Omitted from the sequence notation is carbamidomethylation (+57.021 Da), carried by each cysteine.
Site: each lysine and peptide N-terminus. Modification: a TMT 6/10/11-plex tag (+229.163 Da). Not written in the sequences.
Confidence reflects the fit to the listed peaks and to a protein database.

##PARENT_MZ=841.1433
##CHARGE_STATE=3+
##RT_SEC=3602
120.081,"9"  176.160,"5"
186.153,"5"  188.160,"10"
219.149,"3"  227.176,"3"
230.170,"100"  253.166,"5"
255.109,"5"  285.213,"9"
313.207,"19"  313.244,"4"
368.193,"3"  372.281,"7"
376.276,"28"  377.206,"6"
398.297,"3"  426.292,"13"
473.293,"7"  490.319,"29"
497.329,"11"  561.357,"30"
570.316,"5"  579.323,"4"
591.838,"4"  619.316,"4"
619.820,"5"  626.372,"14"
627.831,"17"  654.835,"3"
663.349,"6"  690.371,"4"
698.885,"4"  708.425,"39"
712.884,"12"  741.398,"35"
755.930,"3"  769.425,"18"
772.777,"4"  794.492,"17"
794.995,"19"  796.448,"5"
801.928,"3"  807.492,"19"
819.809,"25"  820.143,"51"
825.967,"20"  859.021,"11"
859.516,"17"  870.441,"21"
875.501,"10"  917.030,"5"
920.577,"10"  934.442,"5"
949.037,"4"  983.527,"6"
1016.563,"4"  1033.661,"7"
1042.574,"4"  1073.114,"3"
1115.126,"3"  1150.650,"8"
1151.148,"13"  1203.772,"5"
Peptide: M[Oxidation]LAEDELRDAVLLVFANK (confidence 0.99)
Modifications: oxidation on M1; Formula: C107[13C]8H191N25[15N]2O33S; Calculated mass: 2520.4027 Da; Bond coverage: 12 of 17; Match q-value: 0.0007; Order not shown by the fragments: L2-E4, L7-D9, A10-V11
Marked peaks:
- F immonium, 120.08
- intact tag, 230.17
- y1, 376.28
- b1, 377.21
- b2-CH4SO, 426.29
- y2-NH3, 473.29
- y2, 490.32
- b3-CH4SO, 497.33
- y3, 561.36
- b4-CH4SO, 626.37
- b4, 690.37
- y4, 708.43
- b5-CH4SO, 741.40
- y12^2, 794.49
- y12^2 13C, 795.00
- y5, 807.49
- precursor-CH4SO^3, 819.81
- precursor-CH4SO^3 13C, 820.14
- y13^2, 859.02
- y13^2 13C, 859.52
- b6-CH4SO, 870.44
- y6, 920.58
- b6, 934.44
- b7-CH4SO, 983.53
- b16^2, 1016.56
- y7, 1033.66
- y17^2, 1073.11
- y9, 1203.77

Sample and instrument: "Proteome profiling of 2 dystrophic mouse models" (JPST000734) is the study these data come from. Biological source: Mus musculus. Sample conditions: strain: C57BL/6 background; material: tibialis anterior muscle; health: mixed: healthy and Duchenne muscular dystrophy models; time: 80 weeks of age; multiplexed genotypes: wild type, mdx, mdx52 (3 mice each); fraction: IEF fraction 35. Digested with trypsin. Precursors were fragmented using HCD; instrument: Q Exactive.